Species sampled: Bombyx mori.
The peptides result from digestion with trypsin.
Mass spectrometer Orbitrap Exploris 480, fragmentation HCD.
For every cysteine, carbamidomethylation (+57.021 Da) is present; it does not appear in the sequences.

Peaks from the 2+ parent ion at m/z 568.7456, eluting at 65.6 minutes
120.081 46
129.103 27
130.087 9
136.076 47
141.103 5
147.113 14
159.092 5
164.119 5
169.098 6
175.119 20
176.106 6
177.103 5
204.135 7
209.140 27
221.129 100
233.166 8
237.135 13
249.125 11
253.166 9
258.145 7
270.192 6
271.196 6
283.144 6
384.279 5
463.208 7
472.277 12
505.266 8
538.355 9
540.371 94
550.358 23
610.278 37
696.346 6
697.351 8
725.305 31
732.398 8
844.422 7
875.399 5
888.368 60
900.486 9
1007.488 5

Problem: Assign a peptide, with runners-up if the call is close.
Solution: TFYDFCQR (confidence 99%)

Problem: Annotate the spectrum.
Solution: {"immonium F": 120.081, "immonium Y": 136.076, "y1": 175.119, "a2": 221.129, "b2": 249.125, "y3": 463.208, "y4": 610.278, "y5": 725.305, "y6": 888.368}

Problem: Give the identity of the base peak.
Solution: The signal at m/z 221.129 is annotated a2: the first 2 residues (TF), charge 1+, minus CO.

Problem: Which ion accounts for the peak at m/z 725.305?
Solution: m/z 725.305 represents y5, namely the last 5 residues (DFCQR), charge 1+.